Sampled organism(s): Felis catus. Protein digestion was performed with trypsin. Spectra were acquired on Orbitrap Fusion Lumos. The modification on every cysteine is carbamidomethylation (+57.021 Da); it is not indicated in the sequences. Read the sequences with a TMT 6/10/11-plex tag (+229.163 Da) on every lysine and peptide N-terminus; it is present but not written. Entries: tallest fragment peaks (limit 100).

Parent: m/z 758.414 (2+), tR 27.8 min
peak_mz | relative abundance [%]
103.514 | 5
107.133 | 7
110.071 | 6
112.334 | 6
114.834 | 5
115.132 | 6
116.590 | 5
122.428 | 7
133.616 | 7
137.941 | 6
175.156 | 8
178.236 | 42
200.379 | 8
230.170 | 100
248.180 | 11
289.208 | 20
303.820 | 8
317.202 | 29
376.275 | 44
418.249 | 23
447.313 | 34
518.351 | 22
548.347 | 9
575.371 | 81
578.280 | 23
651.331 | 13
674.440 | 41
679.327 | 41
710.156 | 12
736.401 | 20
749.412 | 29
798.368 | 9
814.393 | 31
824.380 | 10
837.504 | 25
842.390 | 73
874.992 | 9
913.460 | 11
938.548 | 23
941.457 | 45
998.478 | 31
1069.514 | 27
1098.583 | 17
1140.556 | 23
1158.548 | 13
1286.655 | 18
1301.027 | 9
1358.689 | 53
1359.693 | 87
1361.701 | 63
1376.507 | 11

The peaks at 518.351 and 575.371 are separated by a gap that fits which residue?
Observed 57.020, residue mass 57.021, matched to glycine (G).

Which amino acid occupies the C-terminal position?
K, that is, lysine.

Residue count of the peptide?
It contains 10 residues.

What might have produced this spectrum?
STCTYVGAAK
Conf.: confident

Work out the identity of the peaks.
tag ion 230.170, a_1 289.208, b_1 317.202, y_1 376.275, b_2 418.249, y_2 447.313, y_3 518.351, y_4 575.371, b_3 578.280, a_4 651.331, y_5 674.440, b_4 679.327, parent-H2O^2+ 749.412, a_5 814.393, b_5-H2O 824.380, y_6 837.504, b_5 842.390, a_6 913.460, y_7 938.548, b_6 941.457, b_7 998.478, b_8 1069.514, y_8 1098.583, b_9 1140.556

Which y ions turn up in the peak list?
y1, y2, y3, y4, y5, y6, y7 and y8.

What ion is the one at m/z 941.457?
The peak at m/z 941.457 comes from b_6, that is, the first 6 residues (STCTYV), charge 1+.